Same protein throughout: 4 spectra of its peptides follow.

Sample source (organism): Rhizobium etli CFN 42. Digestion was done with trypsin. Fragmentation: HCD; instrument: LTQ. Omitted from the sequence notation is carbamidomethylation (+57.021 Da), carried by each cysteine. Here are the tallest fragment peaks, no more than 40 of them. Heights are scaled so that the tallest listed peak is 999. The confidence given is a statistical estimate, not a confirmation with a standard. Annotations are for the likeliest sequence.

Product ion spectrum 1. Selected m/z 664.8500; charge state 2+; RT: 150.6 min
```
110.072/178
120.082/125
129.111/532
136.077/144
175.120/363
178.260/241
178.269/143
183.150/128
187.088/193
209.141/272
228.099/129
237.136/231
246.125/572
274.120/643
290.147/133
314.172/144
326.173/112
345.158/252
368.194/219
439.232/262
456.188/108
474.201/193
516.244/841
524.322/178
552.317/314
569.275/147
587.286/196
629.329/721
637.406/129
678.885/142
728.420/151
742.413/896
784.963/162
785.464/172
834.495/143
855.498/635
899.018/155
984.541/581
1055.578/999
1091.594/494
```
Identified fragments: y1 at 175.120, a2 at 246.125, b2 at 274.120, y2 at 290.147, int(AEL) at 314.172, b3 at 345.158, b4-H2O at 456.188, b4 at 474.201, y4 at 516.244, b5-H2O at 569.275, b5 at 587.286, y5 at 629.329, y6 at 742.413, y7 at 855.498, y8 at 984.541, y9 at 1055.578
Leading candidate: SWAELIIPEDR
Chance of being right: 99%
Alternatives: none in contention

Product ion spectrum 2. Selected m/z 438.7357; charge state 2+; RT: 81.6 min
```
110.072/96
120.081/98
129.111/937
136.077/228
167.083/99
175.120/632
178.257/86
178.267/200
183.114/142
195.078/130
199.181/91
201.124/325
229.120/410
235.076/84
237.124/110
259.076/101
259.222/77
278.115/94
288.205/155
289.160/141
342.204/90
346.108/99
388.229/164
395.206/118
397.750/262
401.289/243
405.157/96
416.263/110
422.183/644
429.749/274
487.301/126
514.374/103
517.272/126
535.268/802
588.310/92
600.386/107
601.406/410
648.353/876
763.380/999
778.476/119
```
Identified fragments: y1 at 175.120, a2 at 201.124, b2 at 229.120, b3 at 342.204, y3-NH3 at 405.157, y3 at 422.183, y4 at 535.268, y5 at 648.353, y6 at 763.380
Leading candidate: IDILSCR
Chance of being right: 98%
Alternatives: none in contention

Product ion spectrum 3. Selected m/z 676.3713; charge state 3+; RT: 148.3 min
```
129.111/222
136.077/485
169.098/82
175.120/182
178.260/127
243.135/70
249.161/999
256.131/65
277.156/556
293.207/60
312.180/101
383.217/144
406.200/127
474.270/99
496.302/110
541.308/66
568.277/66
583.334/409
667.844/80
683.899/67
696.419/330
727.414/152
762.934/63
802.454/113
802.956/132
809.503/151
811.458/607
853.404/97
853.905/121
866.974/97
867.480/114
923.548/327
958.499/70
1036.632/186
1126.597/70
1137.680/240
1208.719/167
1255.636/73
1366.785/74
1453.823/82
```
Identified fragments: immonium Y at 136.077, int(PA) at 169.098, y1 at 175.120, int(LE) at 243.135, a2 at 249.161, int(PAS) at 256.131, b2 at 277.156, y2 at 312.180, y3 at 383.217, b3 at 406.200, y4 at 496.302, y16+++ at 541.308, y5 at 583.334, y13++ at 683.899, y6 at 696.419, y14++ at 727.414, y15++ at 762.934, y16-H2O++ at 802.454, y16-H2O++ isotope at 802.956, y7 at 809.503, y16++ at 811.458, y17-H2O++ at 866.974, y17-H2O++ isotope at 867.480, y8 at 923.548, y9 at 1036.632, y10 at 1137.680, y11 at 1208.719, y13 at 1366.785, y14 at 1453.823
Leading candidate: YLEPASGTATLNLLSLAHR
Chance of being right: 99%
Alternatives: none in contention

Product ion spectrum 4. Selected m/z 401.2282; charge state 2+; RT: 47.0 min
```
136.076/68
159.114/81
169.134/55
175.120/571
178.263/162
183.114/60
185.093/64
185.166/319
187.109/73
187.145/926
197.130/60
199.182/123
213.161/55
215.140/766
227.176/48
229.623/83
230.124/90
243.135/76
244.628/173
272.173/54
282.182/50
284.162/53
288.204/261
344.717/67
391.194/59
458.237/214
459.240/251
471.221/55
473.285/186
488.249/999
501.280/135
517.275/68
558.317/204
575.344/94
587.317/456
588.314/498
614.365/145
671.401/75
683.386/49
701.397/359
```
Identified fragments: y1 at 175.120, int(LV-CO) at 185.166, a2 at 187.145, b2-H2O at 197.130, int(LV) at 213.161, b2 at 215.140, y4++ at 244.628, y3 at 391.194, y4-NH3 at 471.221, y4 at 488.249, y5 at 587.317
Leading candidate: TLVPTDR
Chance of being right: 95%
Alternatives: none in contention

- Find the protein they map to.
  Blue-light-activated histidine kinase (cheRf, Q2JZL7).

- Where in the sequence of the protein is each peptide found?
  IDILSCR (427-433), YLEPASGTATLNLLSLAHR (562-580), TLVPTDR (806-812), SWAELIIPEDR (1034-1044).

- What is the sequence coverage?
  Sequence coverage: 44/1324 residues, 3%.